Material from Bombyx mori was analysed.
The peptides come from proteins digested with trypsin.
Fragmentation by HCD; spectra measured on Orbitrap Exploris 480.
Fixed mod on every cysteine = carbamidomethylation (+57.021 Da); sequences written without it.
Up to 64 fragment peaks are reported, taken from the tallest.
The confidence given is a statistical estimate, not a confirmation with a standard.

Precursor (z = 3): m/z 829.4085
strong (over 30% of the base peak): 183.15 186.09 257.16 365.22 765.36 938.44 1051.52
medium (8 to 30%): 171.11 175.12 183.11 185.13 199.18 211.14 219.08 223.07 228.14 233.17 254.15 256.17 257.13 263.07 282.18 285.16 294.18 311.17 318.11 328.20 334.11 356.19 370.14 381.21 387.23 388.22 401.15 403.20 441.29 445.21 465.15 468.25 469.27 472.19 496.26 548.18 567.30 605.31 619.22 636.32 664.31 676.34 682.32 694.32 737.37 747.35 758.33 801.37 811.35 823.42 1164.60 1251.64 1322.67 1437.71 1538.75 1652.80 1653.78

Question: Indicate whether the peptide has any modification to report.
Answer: Yes. To be listed: oxidation on M8.

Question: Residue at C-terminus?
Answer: K = lysine.

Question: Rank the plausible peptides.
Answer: {"GAGVALAM[Oxidation]FNTDASIIDFAHSSFK": "secure"}

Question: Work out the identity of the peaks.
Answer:
294.18 → y2
381.21 → y3
468.25 → y4
605.31 → y5
676.34 → y6
823.42 → y7
938.44 → y8
1051.52 → y9
1164.60 → y10
1251.64 → y11
1322.67 → y12
1437.71 → y13
1538.75 → y14
1652.80 → y15
186.09 → b3
285.16 → b4
356.19 → b5
469.27 → b6
403.20 → y7-H2O^2
257.16 → a4
328.20 → a5
228.14 → internal AGV
256.17 → internal ALA

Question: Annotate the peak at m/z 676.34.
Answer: The signal at m/z 676.34 is annotated y6: the last 6 residues (AHSSFK), charge 1+.

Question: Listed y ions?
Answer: y2, y3, y4, y5, y6, y7, y8, y9, y10, y11, y12, y13, y14 and y15.